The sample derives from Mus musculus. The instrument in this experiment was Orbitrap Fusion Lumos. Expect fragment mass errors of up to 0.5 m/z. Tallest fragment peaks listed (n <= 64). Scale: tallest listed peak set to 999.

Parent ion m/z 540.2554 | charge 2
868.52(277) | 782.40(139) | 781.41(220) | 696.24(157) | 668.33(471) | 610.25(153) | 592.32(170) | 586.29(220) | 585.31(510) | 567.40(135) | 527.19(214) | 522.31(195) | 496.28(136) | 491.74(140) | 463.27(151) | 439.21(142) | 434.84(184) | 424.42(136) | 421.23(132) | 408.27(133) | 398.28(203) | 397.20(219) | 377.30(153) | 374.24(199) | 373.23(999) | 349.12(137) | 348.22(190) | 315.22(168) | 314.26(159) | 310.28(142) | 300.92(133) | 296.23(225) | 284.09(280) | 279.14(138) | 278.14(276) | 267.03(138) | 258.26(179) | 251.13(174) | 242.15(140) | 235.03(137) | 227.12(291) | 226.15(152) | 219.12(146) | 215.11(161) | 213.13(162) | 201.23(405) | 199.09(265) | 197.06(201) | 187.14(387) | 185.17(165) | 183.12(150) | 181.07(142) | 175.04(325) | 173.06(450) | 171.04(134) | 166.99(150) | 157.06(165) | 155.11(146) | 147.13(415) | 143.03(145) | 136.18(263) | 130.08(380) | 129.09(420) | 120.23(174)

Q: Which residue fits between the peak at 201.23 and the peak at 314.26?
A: A gap of 113.03 fits leucine or isoleucine (L/I), residue mass 113.08.

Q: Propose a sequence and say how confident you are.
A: LSLT(+79.97)PDPEK (almost certain, 99%)

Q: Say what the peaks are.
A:
  373.23 y3+
  585.31 y5+
  668.33 y6-H3PO4+
  173.06 a2+
  129.09 y1-H2O+
  147.13 y1+
  201.23 b2+
  868.52 y8-H3PO4+
  296.23 b3-H2O+
  586.29 y5+ iso1
  781.41 y7-H3PO4+
  397.20 b4-H3PO4+
  374.24 y3+ iso1
  592.32 b5+
  314.26 b3+
  183.12 b2-H2O+
  782.40 y7-H3PO4+ iso1

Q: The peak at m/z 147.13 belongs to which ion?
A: That peak, m/z 147.13, is y1+: the last residue (K), charge 1+.

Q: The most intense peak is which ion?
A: The m/z 373.23 peak is y3+, meaning the last 3 residues (PEK), charge 1+.

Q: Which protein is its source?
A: FK506-binding protein 15 (Fkbp15, Q6P9Q6), residues 1090 to 1098.